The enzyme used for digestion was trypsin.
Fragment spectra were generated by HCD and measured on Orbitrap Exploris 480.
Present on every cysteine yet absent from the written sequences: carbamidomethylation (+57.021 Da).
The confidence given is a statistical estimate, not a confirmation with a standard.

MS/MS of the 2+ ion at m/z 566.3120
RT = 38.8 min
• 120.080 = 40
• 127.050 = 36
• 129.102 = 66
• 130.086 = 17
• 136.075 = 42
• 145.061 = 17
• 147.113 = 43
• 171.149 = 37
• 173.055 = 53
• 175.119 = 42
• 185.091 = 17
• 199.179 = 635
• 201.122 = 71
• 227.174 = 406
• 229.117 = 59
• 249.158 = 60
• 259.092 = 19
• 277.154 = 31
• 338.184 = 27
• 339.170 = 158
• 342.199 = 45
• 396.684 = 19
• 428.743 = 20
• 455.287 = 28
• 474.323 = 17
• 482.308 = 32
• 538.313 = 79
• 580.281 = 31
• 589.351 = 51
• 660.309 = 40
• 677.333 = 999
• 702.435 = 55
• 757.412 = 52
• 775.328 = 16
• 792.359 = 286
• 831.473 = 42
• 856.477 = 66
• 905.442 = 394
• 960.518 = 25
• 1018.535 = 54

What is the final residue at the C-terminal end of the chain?
R = arginine.

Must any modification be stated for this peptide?
No, none to report.

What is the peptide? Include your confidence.
LLLDPNQYR - 0.99

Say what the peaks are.
imm. Y = 136.075 | y1 = 175.119 | a2 = 199.179 | internal LD-28 = 201.122 | b2 = 227.174 | internal LD = 229.117 | y2 = 338.184 | y5(2+) = 339.170 | internal LLD = 342.199 | y6(2+) = 396.684 | b4 = 455.287 | y4 = 580.281 | y5-17 = 660.309 | y5 = 677.333 | y6-17 = 775.328 | y6 = 792.359 | y7 = 905.442 | y8 = 1018.535

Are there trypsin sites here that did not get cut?
Missed cleavages: none.

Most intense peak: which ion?
The peak at m/z 677.333 is assigned to y5, which represents the last 5 residues (PNQYR), charge 1+.